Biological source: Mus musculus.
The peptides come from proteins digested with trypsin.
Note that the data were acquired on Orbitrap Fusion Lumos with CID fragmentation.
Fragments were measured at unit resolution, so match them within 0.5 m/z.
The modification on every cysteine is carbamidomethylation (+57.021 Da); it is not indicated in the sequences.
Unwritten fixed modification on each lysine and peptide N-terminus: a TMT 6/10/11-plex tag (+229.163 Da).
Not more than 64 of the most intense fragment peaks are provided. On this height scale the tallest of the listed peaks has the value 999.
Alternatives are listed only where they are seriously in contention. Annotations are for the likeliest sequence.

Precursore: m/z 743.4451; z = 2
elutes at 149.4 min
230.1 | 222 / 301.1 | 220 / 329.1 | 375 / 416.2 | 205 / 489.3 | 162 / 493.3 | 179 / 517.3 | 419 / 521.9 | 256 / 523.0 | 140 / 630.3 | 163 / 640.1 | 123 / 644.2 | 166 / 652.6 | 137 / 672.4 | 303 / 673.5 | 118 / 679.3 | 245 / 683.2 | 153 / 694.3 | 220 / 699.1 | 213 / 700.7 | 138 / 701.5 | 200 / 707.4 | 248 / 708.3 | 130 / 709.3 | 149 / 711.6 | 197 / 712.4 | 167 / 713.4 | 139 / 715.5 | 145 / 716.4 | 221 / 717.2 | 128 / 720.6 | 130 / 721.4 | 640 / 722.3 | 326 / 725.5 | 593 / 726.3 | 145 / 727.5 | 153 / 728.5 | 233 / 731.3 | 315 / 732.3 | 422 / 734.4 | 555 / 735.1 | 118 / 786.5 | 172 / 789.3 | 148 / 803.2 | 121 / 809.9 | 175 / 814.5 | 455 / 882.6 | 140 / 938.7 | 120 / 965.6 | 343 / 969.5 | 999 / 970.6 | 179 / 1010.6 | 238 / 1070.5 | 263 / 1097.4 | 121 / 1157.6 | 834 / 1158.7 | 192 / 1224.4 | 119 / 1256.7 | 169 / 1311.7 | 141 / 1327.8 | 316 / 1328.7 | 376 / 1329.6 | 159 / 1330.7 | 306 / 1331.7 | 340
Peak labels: 672.4 y6; 969.5 y9; 1070.5 y10; 1157.6 y11; 329.1 b1; 416.2 b2; 517.3 b3; 701.5 b5; 814.5 b6; 1010.6 b8; 1311.7 b11; 301.1 a1; 489.3 a3; 734.4 p-H2O^2; 673.5 y6 13C; 970.6 y9 13C; 1158.7 y11 13C
Shortlist: {"VSTPSLPVSLTR": 0.99}
Modifications: only the fixed ones | Chemical formula: C63[13C]4H117N16[15N]O20 | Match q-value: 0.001 | Protein's organism: Mus musculus | Precursor neutral mass: 1484.876 Da | Stretches of unproven order: P4-S5, P7-V8, S9-T11